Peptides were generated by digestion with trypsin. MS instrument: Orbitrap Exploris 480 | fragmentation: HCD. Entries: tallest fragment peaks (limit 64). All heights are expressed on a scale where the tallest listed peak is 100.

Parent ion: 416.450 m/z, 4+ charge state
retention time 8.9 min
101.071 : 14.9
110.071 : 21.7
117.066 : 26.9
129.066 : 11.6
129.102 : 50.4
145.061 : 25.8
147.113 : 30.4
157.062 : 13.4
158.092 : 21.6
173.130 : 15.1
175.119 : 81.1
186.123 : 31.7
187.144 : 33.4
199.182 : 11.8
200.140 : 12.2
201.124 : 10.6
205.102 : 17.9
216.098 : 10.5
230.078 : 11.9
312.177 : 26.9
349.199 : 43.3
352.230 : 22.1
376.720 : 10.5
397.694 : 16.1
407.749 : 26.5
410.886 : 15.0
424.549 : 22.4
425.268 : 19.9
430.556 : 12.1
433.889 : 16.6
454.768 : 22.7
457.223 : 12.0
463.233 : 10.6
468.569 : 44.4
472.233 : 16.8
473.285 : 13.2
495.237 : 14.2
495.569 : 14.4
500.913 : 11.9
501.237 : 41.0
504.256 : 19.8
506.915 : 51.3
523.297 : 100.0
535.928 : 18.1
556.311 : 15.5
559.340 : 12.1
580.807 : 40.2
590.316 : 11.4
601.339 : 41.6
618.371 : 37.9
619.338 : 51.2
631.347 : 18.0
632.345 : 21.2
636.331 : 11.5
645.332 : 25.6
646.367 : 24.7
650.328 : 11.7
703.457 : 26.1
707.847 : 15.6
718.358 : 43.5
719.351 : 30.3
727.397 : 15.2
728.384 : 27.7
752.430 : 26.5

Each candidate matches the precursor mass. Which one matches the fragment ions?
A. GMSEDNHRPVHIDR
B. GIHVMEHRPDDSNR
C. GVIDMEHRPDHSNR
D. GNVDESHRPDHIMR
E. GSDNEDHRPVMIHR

GSDNEDHRPVMIHR, listed as E. b and y ion matches: 3 for A, 2 for B, 2 for C, 3 for D and 16 for E.

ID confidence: 0.99
Peak labels: 110.071 -> Imm-H | 117.066 -> a2 | 145.061 -> b2 | 158.092 -> y1-NH3 | 175.119 -> y1 | 230.078 -> int DN | 312.177 -> y2 | 349.199 -> y8+++ | 376.720 -> y6++ | 425.268 -> y3 | 430.556 -> y10+++ | 454.768 -> y7++ | 468.569 -> y11+++ | 506.915 -> y12+++ | 523.297 -> y8++ | 535.928 -> y13+++ | 556.311 -> y4 | 580.807 -> y9++ | 636.331 -> y10-H2O++ | 645.332 -> y10++ | 752.430 -> y6